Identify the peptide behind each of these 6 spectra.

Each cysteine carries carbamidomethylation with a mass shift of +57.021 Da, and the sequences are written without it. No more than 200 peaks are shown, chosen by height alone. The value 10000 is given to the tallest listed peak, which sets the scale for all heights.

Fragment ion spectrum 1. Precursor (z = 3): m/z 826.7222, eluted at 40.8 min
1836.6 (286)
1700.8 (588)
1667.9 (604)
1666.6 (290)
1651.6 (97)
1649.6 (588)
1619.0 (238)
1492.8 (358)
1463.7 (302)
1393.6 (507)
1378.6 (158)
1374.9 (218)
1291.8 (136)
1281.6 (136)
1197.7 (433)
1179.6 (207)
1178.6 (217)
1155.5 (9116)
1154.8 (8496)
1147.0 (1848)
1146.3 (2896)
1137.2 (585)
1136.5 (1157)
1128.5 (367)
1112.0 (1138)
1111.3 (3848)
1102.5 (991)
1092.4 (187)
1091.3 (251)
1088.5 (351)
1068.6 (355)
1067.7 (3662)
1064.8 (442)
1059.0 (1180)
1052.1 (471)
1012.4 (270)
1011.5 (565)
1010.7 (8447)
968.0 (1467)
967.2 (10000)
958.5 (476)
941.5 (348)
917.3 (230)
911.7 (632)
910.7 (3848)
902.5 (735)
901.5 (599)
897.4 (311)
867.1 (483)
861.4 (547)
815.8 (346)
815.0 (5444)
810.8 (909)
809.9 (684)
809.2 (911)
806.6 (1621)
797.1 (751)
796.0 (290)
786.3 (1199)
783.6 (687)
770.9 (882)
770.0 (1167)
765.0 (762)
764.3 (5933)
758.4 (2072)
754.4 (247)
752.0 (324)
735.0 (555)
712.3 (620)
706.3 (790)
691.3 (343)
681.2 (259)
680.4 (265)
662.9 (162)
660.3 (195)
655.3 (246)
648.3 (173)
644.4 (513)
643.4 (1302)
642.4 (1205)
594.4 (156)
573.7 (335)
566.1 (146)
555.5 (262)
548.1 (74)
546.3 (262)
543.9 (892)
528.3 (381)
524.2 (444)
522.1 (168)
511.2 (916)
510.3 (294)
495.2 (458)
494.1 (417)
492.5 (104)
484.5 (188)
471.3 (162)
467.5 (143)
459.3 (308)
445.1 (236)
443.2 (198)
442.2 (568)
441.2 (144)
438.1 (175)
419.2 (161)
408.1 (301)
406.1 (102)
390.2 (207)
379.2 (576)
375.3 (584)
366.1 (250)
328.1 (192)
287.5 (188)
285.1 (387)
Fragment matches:
442.2: b5-NH3
443.2: b5-NH3+i
459.3: b5
543.9: y9(2+)
546.3: b6
642.4: y5
770.0: y21(3+)
809.2: y14(2+)
867.1: y15(2+)
910.7: y16(2+)
967.2: y17(2+)
1010.7: y18(2+)
1059.0: y19-NH3(2+) or y19-H2O(2+)
1067.7: y19(2+)
1111.3: y20(2+)
1154.8: y21(2+)
1836.6: b18
Match: AVSSNSLSDATEDDSLEDPRLEK (0.99)
Molecular formula: C100H164N28O45
Measured neutral mass: 2477.145 Da
Residues the ladder does not order: A1-V2, A10-D14, S15-D18, P19-K23

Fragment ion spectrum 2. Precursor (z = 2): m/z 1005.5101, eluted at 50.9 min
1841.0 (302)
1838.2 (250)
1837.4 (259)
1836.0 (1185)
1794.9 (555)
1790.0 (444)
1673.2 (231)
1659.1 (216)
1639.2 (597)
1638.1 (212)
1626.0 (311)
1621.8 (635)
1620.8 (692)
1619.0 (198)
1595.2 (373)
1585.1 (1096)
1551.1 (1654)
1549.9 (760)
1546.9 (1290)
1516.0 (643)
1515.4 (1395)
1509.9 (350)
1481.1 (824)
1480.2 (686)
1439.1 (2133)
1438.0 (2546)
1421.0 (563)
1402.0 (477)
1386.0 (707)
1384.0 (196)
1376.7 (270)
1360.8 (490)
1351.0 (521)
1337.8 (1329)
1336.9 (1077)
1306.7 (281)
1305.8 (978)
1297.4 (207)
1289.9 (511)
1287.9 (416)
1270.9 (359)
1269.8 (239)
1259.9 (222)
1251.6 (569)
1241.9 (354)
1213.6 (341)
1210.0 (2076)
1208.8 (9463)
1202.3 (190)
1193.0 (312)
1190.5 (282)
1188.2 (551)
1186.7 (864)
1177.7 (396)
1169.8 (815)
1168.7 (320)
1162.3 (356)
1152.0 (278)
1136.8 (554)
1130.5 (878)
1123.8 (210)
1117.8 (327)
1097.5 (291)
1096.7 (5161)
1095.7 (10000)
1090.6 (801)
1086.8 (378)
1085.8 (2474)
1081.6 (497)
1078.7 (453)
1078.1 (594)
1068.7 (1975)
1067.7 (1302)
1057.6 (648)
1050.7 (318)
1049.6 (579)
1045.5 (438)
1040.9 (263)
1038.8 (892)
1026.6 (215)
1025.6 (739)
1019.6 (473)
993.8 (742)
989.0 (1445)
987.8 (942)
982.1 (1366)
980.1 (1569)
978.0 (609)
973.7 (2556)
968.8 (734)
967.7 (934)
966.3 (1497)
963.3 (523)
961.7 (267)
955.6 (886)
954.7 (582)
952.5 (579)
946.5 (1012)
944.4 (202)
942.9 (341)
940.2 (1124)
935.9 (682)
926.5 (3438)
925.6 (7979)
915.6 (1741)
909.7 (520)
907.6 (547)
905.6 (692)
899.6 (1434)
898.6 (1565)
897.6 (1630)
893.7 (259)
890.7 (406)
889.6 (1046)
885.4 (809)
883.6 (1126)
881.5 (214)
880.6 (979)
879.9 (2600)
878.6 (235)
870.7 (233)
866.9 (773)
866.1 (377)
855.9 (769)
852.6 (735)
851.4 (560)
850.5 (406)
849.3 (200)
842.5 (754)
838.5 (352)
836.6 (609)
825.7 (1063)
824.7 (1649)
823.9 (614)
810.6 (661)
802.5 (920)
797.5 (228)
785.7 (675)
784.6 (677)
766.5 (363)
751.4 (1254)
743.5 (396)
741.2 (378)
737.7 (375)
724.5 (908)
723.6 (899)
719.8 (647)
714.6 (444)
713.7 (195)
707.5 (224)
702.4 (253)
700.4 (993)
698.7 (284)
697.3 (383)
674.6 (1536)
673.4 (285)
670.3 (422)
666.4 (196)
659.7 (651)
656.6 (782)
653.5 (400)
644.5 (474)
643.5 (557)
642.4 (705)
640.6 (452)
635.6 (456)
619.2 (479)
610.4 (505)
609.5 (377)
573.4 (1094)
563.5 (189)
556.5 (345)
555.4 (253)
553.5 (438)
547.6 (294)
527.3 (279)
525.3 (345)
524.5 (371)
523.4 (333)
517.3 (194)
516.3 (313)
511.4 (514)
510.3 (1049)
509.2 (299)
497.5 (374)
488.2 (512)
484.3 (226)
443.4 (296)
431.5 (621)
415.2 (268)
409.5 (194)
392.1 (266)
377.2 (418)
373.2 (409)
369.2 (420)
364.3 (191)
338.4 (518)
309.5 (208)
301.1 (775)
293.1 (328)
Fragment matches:
338.4: y2
373.2: b4
409.5: y3
555.4: b6-H2O
573.4: b6
609.5: y5
674.6: b7
723.6: y6
784.6: b8-H2O
802.5: b8
824.7: y7
825.7: y7+i
883.6: y17(2+)
897.6: b9-H2O
907.6: y8-H2O
915.6: b9
925.6: y8
926.5: y8+i
954.7: b10-H2O
955.6: b10-NH3
1038.8: y9
1067.7: b11-H2O
1068.7: b11-NH3
1078.7: y10-NH3
1085.8: b11
1086.8: b11+i
1095.7: y10
1096.7: y10+i
1168.7: b12-H2O
1169.8: b12-NH3
1186.7: b12
1208.8: y11
1210.0: y11+i
1269.8: b13-H2O
1270.9: b13-NH3
1287.9: b13
1336.9: y12
1402.0: b14
1438.0: y13
1439.1: y13+i
1551.1: y14
1585.1: b16-NH3
1638.1: y15
1836.0: b18
Match: DEGASITQLGITTNLSAYR (0.99)
Molecular formula: C85H140N24O32
Protein match: Choline transporter-like protein (SLC44A4, A0A8I3NPI6)
Measured neutral mass: 2009.006 Da
Residues the ladder does not order: D1-E2, G3-A4, L15-S16

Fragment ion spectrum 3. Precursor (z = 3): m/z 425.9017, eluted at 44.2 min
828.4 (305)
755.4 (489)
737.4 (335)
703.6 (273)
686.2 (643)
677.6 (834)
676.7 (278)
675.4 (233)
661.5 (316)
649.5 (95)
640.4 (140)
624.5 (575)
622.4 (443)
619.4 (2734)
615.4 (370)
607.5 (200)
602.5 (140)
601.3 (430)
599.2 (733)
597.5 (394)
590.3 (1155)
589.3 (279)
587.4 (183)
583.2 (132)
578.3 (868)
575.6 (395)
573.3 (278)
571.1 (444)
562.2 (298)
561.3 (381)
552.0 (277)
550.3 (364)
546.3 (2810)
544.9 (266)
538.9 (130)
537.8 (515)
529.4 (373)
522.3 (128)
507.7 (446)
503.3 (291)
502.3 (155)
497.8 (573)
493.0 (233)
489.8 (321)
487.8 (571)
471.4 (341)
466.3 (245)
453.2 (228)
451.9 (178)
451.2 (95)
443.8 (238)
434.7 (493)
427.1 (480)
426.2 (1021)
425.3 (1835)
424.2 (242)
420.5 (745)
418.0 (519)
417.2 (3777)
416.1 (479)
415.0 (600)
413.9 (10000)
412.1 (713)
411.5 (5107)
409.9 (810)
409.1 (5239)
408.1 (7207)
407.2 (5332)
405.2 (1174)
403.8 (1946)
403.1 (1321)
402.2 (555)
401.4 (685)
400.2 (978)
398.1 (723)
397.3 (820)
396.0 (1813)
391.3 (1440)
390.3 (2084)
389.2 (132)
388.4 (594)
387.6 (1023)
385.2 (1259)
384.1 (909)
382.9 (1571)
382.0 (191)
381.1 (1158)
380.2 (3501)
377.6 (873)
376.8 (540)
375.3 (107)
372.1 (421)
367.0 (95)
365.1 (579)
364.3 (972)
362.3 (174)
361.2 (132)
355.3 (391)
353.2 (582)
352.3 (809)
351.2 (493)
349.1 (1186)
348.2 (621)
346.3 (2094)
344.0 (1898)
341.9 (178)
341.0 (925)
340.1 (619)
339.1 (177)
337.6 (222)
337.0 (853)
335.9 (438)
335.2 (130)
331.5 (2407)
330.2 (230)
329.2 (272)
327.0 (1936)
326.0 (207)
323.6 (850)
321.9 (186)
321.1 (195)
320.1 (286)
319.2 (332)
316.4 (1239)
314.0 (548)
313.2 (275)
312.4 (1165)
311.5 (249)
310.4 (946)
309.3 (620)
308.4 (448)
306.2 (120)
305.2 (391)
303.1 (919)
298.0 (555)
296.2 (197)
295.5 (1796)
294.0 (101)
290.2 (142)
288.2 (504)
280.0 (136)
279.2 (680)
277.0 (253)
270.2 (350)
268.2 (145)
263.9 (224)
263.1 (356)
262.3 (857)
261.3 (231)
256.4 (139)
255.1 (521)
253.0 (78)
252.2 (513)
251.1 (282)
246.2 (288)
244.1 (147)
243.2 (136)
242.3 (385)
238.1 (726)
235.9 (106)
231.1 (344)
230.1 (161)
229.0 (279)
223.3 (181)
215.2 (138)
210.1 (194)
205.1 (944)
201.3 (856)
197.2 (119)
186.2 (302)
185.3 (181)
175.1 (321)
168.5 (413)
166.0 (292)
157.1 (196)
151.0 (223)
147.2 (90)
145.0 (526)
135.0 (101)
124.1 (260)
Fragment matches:
175.1: y1
262.3: y2
331.5: y6(2+)
344.0: b7(2+)
387.6: y7(2+) or b8(2+)
390.3: y3
503.3: y4
546.3: y10(2+)
590.3: y5
615.4: b6
Match: ALTSEIASLQSR (0.90)
Molecular formula: C53H94N16O20
Protein match: Dolichyl-diphosphooligosaccharide--protein glycosyltransferase subunit 1 (RPN1, E2RQ08)
Measured neutral mass: 1274.683 Da
Residues the ladder does not order: A1-L2, T3-I6

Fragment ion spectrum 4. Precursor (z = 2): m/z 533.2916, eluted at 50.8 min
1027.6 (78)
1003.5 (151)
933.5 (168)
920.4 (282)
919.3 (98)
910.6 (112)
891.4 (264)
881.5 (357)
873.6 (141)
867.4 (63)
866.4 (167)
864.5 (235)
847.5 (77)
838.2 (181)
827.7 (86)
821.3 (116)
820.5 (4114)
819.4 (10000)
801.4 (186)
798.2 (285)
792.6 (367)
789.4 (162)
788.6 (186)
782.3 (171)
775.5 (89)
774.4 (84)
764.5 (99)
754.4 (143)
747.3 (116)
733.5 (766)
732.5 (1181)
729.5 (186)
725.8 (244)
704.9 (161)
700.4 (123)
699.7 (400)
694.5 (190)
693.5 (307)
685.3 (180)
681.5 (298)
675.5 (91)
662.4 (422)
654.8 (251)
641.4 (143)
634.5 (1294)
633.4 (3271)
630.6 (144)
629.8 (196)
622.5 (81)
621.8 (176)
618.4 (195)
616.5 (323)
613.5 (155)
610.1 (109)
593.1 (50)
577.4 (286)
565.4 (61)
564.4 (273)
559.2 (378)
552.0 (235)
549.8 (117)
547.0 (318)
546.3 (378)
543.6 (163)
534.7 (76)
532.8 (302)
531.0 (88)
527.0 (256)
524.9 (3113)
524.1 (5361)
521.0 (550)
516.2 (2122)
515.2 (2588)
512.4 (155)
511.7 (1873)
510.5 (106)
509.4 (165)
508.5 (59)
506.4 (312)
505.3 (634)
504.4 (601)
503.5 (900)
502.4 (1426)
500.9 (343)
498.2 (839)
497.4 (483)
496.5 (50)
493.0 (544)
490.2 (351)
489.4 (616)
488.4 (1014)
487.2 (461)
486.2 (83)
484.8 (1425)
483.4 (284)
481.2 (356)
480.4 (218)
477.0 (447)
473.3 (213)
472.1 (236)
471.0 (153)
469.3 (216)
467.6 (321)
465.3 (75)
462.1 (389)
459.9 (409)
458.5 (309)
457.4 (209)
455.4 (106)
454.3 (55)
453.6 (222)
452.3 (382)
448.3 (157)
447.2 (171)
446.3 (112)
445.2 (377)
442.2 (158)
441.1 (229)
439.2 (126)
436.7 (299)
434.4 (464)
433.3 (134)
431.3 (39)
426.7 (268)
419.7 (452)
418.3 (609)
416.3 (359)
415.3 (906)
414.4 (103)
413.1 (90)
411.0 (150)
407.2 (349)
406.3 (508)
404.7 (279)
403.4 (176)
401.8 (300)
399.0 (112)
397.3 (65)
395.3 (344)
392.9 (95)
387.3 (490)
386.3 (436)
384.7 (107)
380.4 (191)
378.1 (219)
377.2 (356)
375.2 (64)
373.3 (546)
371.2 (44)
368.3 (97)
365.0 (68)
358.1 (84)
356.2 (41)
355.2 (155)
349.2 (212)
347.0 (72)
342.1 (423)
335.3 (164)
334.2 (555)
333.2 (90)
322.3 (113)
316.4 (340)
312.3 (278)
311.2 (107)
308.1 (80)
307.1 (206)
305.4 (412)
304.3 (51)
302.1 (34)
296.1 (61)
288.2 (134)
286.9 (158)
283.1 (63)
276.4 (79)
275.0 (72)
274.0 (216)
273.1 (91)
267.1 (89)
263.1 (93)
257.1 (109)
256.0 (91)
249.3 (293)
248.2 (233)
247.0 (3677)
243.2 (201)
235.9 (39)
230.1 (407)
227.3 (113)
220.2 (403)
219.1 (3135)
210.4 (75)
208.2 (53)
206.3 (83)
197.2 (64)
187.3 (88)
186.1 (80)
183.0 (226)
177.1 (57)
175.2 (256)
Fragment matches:
175.2: y1
219.1: a2
247.0: b2
334.2: b3
373.3: y3
415.3: b4-H2O
416.3: b4-H2O+i
502.4: y4
524.1: p-H2O(2+)
546.3: b5-H2O
633.4: y5
634.5: y5+i
732.5: y6
819.4: y7
820.5: y7+i
Match: FVSVMEVVR (0.99)
Molecular formula: C48H80N12O13S
Protein match: Glutathione hydrolase (GGT1, A0A8P0P4U8)
Measured neutral mass: 1064.569 Da
Residues the ladder does not order: F1-V2

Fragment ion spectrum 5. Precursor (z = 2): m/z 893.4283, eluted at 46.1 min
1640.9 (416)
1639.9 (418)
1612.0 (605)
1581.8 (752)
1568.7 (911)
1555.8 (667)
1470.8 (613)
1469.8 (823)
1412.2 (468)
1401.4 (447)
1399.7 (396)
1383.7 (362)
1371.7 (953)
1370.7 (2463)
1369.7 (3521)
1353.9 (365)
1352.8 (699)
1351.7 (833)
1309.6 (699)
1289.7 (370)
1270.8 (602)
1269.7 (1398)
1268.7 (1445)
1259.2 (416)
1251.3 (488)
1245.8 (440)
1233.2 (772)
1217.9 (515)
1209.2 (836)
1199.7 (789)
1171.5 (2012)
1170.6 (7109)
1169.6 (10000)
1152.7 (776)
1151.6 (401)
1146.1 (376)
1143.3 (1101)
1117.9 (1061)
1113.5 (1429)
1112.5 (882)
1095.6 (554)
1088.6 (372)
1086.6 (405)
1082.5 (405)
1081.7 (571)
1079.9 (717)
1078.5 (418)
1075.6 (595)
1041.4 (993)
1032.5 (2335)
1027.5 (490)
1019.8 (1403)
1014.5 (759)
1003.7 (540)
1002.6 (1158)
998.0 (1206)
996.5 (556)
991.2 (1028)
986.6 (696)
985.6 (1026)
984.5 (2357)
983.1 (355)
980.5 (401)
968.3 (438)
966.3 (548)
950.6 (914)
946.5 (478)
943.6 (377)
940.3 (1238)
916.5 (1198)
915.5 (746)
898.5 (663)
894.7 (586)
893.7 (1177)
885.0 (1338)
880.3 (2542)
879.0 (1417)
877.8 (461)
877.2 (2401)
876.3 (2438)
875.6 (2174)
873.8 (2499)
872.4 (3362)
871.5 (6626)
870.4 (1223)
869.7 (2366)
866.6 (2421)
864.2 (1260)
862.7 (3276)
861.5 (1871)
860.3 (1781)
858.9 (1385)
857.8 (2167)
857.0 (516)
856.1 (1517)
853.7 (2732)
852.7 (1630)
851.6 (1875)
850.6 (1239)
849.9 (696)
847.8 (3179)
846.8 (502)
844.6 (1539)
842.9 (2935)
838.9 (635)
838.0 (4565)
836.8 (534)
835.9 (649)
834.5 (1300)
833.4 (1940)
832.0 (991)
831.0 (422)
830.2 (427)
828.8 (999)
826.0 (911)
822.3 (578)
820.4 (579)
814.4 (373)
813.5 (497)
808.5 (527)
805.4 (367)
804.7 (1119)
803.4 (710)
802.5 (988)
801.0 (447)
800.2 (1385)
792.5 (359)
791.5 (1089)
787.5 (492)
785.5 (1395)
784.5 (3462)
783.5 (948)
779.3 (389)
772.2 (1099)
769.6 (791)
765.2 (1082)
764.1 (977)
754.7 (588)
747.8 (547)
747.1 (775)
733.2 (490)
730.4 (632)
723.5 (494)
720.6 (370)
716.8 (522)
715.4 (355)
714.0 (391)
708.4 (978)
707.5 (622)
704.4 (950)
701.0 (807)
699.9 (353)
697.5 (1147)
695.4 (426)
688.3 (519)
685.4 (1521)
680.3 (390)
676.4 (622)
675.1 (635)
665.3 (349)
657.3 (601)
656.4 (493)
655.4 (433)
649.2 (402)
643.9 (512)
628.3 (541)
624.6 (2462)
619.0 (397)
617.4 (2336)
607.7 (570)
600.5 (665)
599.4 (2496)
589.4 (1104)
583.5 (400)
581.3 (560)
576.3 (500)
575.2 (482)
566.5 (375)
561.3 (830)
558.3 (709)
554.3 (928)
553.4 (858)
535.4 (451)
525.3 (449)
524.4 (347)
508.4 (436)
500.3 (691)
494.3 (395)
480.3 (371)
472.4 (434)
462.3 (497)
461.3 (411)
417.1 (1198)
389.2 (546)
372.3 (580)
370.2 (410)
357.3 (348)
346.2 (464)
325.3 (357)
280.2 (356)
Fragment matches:
461.3: y4
500.3: b5-H2O
589.4: a6
599.4: b6-H2O
600.5: b6-H2O+i
617.4: b6
656.4: b7-H2O
685.4: y12(2+)
784.5: y6
791.5: y14(2+)
802.5: b8
871.5: y7
872.4: y7+i
915.5: b9
984.5: y8
1002.6: b10
1003.7: b10+i
1112.5: y9
1151.6: y10-H2O
1169.6: y10
1170.6: y10+i
1268.7: y11
1269.7: y11+i
1351.7: y12-H2O
1369.7: y12
1370.7: y12+i
1568.7: b14
1581.8: y14
Match: GM[Oxidation]LVTVGQLSCYDQAK (0.99)
Molecular formula: C75H124N20O26S2
Protein match: Mitochondrial dicarboxylate carrier (SLC25A10, A0A8C0PPZ1)
Measured neutral mass: 1784.842 Da
Residues the ladder does not order: G1-M2, L3-V4, C11-Y12, D13-Q14, A15-K16

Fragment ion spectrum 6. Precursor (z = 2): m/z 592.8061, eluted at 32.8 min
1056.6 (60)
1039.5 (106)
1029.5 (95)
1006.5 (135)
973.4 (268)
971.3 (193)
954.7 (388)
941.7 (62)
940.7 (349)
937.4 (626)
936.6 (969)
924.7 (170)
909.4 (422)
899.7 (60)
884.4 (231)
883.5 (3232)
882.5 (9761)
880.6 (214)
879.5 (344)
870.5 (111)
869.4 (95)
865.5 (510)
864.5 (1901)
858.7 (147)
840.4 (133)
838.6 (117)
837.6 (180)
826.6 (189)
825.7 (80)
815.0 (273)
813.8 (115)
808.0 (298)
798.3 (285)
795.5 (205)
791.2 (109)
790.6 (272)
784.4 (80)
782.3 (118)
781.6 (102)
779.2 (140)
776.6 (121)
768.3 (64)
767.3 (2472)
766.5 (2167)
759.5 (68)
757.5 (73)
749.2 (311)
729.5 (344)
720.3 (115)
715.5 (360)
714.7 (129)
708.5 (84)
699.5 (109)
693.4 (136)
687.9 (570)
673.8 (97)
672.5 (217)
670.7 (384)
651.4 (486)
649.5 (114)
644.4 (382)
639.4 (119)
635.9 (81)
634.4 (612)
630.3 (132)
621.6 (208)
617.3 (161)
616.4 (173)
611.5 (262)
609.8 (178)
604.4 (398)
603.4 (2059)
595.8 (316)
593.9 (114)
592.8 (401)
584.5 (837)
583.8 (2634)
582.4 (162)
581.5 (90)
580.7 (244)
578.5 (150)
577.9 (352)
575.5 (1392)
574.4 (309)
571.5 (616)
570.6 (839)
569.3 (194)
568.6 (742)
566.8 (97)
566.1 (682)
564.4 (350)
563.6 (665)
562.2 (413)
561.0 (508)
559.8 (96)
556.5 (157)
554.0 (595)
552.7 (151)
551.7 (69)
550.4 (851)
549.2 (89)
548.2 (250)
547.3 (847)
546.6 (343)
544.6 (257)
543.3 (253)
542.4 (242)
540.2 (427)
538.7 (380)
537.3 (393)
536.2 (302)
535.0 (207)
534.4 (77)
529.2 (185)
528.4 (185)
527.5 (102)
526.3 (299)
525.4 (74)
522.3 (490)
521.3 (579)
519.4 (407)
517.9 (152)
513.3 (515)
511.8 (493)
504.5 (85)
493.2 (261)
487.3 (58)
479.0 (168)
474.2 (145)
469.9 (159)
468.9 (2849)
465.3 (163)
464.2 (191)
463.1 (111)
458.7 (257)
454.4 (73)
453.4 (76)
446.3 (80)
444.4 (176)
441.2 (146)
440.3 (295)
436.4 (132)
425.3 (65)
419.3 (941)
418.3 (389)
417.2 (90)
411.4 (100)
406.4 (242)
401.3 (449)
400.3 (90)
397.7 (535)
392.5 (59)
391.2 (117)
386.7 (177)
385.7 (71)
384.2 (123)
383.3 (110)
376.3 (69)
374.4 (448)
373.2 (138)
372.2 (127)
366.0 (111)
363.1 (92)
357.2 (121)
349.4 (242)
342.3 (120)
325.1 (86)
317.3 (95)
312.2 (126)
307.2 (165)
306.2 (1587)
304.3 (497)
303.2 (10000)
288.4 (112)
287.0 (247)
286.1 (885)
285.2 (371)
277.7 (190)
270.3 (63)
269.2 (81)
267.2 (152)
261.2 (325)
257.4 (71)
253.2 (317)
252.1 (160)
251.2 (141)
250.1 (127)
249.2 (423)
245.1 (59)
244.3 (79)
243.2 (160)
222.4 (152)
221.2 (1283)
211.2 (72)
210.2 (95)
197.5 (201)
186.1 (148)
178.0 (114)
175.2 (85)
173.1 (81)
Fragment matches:
221.2: a2
249.2: b2
303.2: y2
306.2: b3
418.3: y3
419.3: b4
468.9: y8(2+)
583.8: p-H2O(2+)
603.4: y5
604.4: y5+i
766.5: y6
767.3: b7
768.3: b7+i
864.5: b8-H2O
879.5: y7
880.6: y7+i
882.5: b8
883.5: b8+i
936.6: y8
937.4: y8+i
Match: TFGLYGKDQR (0.99)
Molecular formula: C53H81N15O16
Measured neutral mass: 1183.598 Da
Residues the ladder does not order: T1-F2, G6-K7, Q9-R10

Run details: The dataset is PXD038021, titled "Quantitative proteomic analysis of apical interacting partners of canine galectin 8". Sample: Canis lupus familiaris. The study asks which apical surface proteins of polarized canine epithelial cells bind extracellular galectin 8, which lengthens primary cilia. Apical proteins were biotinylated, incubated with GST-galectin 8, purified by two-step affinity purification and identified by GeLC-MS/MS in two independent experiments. The sample: treatment: GST-galectin 8 pull-down; extract: apical biotinylation and two-step affinity purification. Proteolysis: trypsin. Tandem mass spectra were obtained on LTQ Orbitrap Elite by means of CID fragmentation. Fragments were measured at unit resolution, so match them within 0.5 m/z.